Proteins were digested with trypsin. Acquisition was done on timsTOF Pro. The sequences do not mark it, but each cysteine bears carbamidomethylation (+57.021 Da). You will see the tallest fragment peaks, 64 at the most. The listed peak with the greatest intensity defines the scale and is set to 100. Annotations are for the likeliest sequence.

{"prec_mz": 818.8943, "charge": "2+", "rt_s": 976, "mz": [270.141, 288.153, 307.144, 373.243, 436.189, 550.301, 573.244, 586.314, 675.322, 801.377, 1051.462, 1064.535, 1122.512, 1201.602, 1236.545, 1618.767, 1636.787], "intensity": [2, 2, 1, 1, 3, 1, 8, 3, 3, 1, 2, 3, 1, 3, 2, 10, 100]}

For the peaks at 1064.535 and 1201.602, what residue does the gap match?
They sit 137.067 apart, and that matches histidine (H) (residue mass 137.059).

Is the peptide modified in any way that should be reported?
None.

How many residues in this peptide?
Residue count: 14.

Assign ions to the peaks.
270.141,b3-H2O
288.153,b3
307.144,y2
436.189,y3
573.244,y4
586.314,b6
675.322,y11(2+)
1051.462,y8
1064.535,b10
1122.512,y9
1201.602,b11
1236.545,y10
1636.787,prec

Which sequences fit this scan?
TSVLNAHNQVHECK
Probability correct: 99%

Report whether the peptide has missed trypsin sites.
It has none.